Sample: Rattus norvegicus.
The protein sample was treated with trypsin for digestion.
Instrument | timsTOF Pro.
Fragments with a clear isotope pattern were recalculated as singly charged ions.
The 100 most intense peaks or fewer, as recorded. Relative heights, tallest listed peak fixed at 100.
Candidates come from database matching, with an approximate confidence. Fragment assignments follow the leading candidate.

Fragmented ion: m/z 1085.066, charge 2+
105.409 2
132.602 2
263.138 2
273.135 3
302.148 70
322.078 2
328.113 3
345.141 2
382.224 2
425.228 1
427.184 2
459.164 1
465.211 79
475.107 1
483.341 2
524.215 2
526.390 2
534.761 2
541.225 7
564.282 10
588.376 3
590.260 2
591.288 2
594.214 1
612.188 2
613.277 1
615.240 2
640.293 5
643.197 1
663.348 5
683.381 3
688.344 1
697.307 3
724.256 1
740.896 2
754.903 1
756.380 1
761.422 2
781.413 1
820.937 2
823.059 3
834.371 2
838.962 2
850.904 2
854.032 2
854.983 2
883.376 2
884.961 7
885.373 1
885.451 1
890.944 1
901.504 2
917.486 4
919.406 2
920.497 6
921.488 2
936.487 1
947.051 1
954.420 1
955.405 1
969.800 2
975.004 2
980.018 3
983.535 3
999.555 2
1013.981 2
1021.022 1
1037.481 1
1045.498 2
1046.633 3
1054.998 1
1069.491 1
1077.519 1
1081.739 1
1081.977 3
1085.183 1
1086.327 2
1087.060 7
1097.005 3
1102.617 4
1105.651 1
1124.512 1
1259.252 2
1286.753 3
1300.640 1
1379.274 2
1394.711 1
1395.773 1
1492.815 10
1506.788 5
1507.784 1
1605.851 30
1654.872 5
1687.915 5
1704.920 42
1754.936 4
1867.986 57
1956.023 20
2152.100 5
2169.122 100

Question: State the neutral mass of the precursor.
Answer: M = (m/z − 1.00728) × 2 = 2168.117 Da.

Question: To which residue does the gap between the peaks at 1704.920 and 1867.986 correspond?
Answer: That is a gap of 163.066, so it matches tyrosine (Y) (residue mass 163.063).

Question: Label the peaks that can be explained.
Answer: 302.148 = y2, 465.211 = y3, 564.282 = y4, 663.348 = y5, 1286.753 = y11, 1956.023 = y18, 541.225 = b5, 640.293 = b6, 697.307 = b7, 883.376 = b9, 954.420 = b10, 1124.512 = b12, 1506.788 = b15, 1605.851 = b16, 1704.920 = b17, 1867.986 = b18, 688.344 = b14-H2O++, 1687.915 = b17-NH3, 2169.122 = precursor, 263.138 = int. VY, 328.113 = int. PDD, 1507.784 = b15 13C

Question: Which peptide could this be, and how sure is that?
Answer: VNPDDVGGEALGRLLVVYPW
Confidence in the match: secure

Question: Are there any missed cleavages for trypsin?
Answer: 1, after R13.